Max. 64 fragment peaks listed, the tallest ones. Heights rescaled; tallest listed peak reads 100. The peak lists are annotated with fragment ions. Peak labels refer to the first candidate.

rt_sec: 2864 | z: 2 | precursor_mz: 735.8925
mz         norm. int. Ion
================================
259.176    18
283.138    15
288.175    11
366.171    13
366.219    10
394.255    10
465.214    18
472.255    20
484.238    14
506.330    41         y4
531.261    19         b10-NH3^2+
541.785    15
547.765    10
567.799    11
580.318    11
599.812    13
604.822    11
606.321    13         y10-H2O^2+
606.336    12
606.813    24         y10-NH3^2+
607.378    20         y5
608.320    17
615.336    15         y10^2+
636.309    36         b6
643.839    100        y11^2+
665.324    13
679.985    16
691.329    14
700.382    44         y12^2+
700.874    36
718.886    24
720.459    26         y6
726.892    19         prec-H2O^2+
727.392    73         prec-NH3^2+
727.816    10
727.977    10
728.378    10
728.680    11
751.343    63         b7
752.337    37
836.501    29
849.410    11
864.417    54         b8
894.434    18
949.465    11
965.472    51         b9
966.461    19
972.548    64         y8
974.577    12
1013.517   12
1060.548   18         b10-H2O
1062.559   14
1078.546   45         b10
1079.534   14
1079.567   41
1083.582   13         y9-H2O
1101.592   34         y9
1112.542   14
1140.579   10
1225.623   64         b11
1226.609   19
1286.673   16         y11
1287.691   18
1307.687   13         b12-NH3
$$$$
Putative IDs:
* ALGQEHDITLFVK - 99%
Modified residues: none
Chemical formula: C67H107N17O20
Calculated mass: 1469.7878 Da
Precursor error: -11.8 ppm
Intensity explained: 57%
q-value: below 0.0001
Taxon: Homo sapiens
Precursor neutral mass: 1469.770 Da
Order taken from the database: V12-K13

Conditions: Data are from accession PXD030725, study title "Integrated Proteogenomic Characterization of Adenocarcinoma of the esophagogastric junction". Sample source (organism): Homo sapiens. Digestion of the proteins employed trypsin. Run on autoflex.